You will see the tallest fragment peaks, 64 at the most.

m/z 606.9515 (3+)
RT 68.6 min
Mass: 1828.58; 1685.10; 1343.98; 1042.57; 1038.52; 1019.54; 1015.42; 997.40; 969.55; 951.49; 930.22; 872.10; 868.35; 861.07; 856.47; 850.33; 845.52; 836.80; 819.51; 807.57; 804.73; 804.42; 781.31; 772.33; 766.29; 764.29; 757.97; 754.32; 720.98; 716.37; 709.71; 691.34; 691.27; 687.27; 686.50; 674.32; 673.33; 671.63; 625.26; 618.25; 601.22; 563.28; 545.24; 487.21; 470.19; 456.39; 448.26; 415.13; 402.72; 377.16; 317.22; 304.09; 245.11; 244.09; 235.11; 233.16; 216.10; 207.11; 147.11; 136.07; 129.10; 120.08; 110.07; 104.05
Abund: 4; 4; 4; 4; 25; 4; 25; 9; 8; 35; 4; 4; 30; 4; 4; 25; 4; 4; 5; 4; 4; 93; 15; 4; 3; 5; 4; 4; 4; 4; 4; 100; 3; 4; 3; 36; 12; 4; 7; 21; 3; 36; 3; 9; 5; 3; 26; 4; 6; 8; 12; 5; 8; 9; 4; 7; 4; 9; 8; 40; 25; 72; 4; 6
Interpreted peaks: 147.11 [y1], 317.22 [y3], 448.26 [y4], 563.28 [y5], 691.34 [y6], 804.42 [y7], 402.72 [y7^2+], 951.49 [y8], 1038.52 [y9], 244.09 [b2], 487.21 [b4], 618.25 [b5], 781.31 [b6], 868.35 [b7], 1015.42 [b8], 129.10 [y1-H2O], 673.33 [y6-H2O], 674.32 [y6-NH3], 470.19 [b4-NH3], 235.11 [b4-H2O^2+], 601.22 [b5-NH3], 764.29 [b6-NH3], 850.33 [b7-H2O], 997.40 [b8-H2O], 216.10 [a2], 304.09 [internal DMG], 104.05 [Imm-M], 120.08 [Imm-F], 136.07 [Imm-Y]
Best candidate: NEKDMYSFLQDMGLK
Assignment confidence: very strong
Molecular formula: C79H123N19O26S2
Mass error: -0.1 ppm
Intensity explained: 81%
Bonds covered: 11 of 14
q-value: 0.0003
Measured neutral mass: 1817.833 Da

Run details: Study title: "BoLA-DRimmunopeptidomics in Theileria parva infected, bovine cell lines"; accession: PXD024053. Source organism: Bos taurus. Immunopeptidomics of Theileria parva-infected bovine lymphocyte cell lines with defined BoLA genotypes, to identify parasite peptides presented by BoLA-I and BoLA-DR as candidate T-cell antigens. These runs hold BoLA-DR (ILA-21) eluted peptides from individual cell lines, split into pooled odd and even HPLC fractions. Proteolytic digestion was not part of the sample preparation.